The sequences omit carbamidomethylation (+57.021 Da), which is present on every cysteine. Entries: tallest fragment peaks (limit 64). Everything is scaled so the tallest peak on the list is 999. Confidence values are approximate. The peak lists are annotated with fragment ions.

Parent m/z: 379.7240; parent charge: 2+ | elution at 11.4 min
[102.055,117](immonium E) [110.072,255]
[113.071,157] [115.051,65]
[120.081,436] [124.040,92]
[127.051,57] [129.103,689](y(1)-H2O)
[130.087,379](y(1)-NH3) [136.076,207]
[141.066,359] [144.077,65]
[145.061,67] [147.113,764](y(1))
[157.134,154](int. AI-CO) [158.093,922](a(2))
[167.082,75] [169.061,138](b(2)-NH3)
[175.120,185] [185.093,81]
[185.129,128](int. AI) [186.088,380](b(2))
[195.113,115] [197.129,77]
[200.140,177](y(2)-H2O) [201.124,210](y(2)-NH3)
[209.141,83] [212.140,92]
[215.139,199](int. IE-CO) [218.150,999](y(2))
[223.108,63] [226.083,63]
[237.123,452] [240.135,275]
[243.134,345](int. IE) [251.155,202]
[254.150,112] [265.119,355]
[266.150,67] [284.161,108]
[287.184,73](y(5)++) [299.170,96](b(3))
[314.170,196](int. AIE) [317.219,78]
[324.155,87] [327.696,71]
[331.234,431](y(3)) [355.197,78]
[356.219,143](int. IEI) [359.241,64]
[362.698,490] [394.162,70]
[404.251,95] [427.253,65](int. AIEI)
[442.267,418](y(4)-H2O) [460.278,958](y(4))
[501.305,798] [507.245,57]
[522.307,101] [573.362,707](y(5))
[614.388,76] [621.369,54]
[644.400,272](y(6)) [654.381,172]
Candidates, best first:
* NAIEIAK, high
Mods: none | Precursor error: +0.1 ppm | Explained intensity: 58% | Observed mass: 757.433 Da | Residues the ladder does not order: none

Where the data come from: The sample was taken from Plasmodium falciparum 3D7. Saponin-released gametocytes lysed in Triton buffer; histones acid-extracted (0.25 M HCl), TCA-precipitated, separated by SDS-PAGE, three gel slices digested with trypsin, chymotrypsin or elastase; NanoAcquity nanoLC coupled to Q Exactive Plus Orbitrap MS/MS. The peptides come from proteins digested with trypsin. Which instrument? Q Exactive Plus.